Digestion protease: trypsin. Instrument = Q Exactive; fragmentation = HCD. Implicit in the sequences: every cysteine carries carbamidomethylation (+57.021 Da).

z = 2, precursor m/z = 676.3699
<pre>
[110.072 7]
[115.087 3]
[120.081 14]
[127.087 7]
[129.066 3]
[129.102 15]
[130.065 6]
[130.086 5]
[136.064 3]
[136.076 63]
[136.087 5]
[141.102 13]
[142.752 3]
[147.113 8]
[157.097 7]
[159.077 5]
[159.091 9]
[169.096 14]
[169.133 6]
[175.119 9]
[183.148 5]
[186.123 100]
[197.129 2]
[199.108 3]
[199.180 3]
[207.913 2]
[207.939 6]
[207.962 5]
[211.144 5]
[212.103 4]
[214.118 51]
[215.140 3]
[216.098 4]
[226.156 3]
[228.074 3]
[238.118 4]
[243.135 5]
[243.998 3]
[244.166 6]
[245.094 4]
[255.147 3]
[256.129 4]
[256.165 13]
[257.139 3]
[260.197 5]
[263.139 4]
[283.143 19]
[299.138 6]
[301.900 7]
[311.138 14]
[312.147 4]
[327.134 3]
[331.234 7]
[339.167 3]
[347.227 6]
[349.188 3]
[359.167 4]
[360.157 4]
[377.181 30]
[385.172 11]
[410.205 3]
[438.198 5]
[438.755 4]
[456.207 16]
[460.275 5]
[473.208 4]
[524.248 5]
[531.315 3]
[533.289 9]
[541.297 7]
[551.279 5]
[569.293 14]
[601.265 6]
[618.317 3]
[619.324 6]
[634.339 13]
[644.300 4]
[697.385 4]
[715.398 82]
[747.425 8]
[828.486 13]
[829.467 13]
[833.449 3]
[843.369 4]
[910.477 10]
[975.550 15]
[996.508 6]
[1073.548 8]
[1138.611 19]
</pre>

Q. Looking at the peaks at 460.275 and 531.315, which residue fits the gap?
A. Gap: 71.040 | Match: alanine (A) | Residue mass: 71.037

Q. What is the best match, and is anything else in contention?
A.
1) NVYFIPSAEALK (prob. 99%)

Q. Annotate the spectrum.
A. 147.113 y1, 260.197 y2, 331.234 y3, 460.275 y4, 531.315 y5, 715.398 y7, 828.486 y8, 975.550 y9, 1138.611 y10, 214.118 b2, 377.181 b3, 524.248 b4, 129.102 y1-H2O, 130.086 y1-NH3, 697.385 y7-H2O, 359.167 b3-H2O, 360.157 b3-NH3, 619.324 b5-H2O, 186.123 a2, 349.188 a3, 159.077 int SA, 183.148 int IP-CO, 211.144 int IP, 238.118 int PSA-H2O, 256.129 int PSA, 263.139 int VY, 283.143 int YF-CO, 311.138 int YF, 385.172 int PSAE, 410.205 int VYF, 456.207 int PSAEA, 569.293 int PSAEAL, 120.081 F immonium, 136.076 Y immonium